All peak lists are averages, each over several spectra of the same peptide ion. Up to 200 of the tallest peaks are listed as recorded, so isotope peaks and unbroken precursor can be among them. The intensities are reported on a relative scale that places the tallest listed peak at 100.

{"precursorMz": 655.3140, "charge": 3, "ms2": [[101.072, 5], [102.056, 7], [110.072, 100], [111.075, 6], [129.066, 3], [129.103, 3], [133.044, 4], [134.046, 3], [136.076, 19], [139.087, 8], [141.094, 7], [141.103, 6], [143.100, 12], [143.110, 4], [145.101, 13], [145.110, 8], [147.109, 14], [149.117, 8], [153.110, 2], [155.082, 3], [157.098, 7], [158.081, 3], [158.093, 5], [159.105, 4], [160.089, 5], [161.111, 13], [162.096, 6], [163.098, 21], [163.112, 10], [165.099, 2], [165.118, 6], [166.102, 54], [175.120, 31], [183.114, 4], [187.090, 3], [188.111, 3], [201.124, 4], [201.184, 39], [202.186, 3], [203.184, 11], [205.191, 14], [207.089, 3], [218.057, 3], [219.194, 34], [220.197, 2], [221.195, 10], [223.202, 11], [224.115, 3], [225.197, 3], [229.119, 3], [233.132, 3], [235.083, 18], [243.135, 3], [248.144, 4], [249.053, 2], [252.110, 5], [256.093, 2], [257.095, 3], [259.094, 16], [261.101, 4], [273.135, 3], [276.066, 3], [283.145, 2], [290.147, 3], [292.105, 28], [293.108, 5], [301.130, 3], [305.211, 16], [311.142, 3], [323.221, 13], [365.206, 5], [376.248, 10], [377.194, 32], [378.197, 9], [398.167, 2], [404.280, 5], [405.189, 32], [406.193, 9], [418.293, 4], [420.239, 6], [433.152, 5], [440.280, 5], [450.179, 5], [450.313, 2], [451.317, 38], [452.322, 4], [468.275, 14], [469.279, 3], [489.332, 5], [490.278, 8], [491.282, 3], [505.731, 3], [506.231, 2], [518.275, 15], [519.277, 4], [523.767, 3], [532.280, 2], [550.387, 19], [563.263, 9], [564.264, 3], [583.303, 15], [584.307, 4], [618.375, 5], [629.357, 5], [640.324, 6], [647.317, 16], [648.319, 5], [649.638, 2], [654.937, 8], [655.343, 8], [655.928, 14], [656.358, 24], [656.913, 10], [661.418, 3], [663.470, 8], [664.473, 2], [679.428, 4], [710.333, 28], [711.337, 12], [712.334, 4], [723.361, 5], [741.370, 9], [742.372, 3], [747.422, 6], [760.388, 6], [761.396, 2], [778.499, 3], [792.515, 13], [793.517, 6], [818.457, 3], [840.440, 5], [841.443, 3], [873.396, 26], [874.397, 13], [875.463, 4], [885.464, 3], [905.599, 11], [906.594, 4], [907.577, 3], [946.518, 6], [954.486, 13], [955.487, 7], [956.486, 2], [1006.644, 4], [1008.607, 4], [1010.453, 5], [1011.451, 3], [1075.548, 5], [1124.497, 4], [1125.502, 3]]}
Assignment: (itraq8)-YN(deam)GTVNHYFLC(cam)DR (99%)
Mods: an iTRAQ 8-plex tag on the N-terminus, deamidation on N2 and carbamidomethylation on C11
Elemental formula: C80[13C]7H126N23[15N]O26S
Calculated monoisotopic mass: 1962.9201 Da
Bond coverage: 12 of 12
Source protein: NADH-quinone oxidoreductase subunit G (nuoG, P33602)
Protein positions: 253-265
Protein's organism: Escherichia coli
Order taken from the database: none
Fragment assignments: 175.120 is y1, 290.147 is y2, 450.179 is y3, 563.263 is y4, 710.333 is y5, 873.396 is y6, 1010.453 is y7, 505.731 is y7^2, 1124.497 is y8, 468.275 is b1, 583.303 is b2, 640.324 is b3, 741.370 is b4, 840.440 is b5, 954.486 is b6, 158.093 is y1-NH3, 433.152 is y3-NH3, 723.361 is b4-H2O, 440.280 is a1, 649.638 is p-NH3^3, 110.072 is imm H, 133.044 is imm C(cam), 136.076 is imm Y, 305.211 is tag ion, 111.075 is imm H M+1, 469.279 is b1 M+1, 506.231 is y7^2 M+1, 564.264 is y4 M+1, 584.307 is b2 M+1, 711.337 is y5 M+1, 712.334 is y5 M+2, 742.372 is b4 M+1, 841.443 is b5 M+1, 874.397 is y6 M+1, 955.487 is b6 M+1, 956.486 is b6 M+2, 1011.451 is y7 M+1, 1125.502 is y8 M+1

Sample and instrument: Source organism: Escherichia coli. The technique used to fragment the peptides was HCD.